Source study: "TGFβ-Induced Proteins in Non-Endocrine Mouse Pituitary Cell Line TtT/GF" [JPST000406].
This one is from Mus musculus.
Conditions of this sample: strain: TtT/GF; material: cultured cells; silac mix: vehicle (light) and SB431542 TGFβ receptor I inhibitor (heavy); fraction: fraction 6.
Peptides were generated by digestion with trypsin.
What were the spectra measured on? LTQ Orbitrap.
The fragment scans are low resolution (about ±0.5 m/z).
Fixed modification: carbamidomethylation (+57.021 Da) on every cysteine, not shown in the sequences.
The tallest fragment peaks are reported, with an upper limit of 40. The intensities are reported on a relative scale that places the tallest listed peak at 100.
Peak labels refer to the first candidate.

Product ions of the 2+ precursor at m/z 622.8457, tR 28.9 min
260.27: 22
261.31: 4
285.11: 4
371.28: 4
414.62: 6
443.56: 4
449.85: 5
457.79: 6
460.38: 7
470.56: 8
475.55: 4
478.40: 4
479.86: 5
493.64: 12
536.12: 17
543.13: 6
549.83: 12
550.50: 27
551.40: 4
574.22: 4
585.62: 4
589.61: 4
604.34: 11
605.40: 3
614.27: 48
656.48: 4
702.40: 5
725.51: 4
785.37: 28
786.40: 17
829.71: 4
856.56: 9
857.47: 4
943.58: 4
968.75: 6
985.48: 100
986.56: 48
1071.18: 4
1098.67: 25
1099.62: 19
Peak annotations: 260.27 (y2) | 285.11 (b2) | 371.28 (y3-H2O) | 460.38 (y4) | 493.64 (b8²⁺) | 536.12 (y9-H2O²⁺) | 549.83 (b9²⁺) | 614.27 (precursor-H2O²⁺) | 656.48 (b5) | 702.40 (y6) | 785.37 (b6) | 786.40 (b6 isotope) | 856.56 (b7) | 857.47 (b7 isotope) | 943.58 (y8-NH3) | 985.48 (b8) | 986.56 (b8 isotope) | 1098.67 (b9) | 1099.62 (b9 isotope)
Proposed sequence: RKEEIEAEIK
Confidence: 99%
Next best: nothing close
Modifications: none; Theoretical neutral mass: 1243.6772 Da; Precursor mass error: -0.3 ppm; Matched intensity: 76%; Bonds covered: 7 of 9; Organism: Mus musculus; Neutral mass: 1243.677 Da; Residues the ladder does not order: R1-K2